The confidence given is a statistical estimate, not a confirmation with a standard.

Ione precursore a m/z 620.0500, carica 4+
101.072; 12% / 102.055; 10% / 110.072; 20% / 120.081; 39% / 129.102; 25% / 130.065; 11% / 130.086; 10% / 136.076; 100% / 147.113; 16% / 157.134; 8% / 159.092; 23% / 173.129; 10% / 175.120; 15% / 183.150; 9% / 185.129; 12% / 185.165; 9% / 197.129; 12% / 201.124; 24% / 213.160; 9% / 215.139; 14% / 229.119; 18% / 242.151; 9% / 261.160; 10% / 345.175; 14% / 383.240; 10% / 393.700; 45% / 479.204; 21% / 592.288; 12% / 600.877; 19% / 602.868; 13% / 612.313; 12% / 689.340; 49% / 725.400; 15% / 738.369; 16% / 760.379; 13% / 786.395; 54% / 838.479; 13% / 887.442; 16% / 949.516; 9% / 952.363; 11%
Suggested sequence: YNSATEGNDIALVEITPPISC(cam)GR
How sure: very likely, 90%
PTMs: carbamidomethylation on C21
Chemical formula: C105H169N29O38S
Calculated mass: 2476.1904 Da
Error: -7.9 ppm
Bond coverage: 7 of 22
Protein match: Acrosin (ACR, P10323)
Protein positions: 134-156
Taxon: Homo sapiens
Precursor neutral mass: 2476.171 Da
Stretches of unproven order: Y1-D9, I10-I15, S20-G22
Interpreted peaks:
mz,ion
102.055,immonium E
136.076,immonium Y
157.134,int(IA-28)
173.129,int(IS-28)
175.120,y1
185.129,int(IA)
185.165,int(LV-28)
197.129,int(IT-18)
201.124,int(IS)
213.160,int(LV)
215.139,int(IT)
229.119,int(DI)
345.175,y6(2+)
393.700,y7(2+)
479.204,y4
592.288,y5
689.340,y6
786.395,y7
887.442,y8
952.363,b9

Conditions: The sample was taken from Homo sapiens. Experimental condition: material: ejaculated spermatozoa. Proteins were proteolysed with trypsin. The data were collected using HCD fragmentation.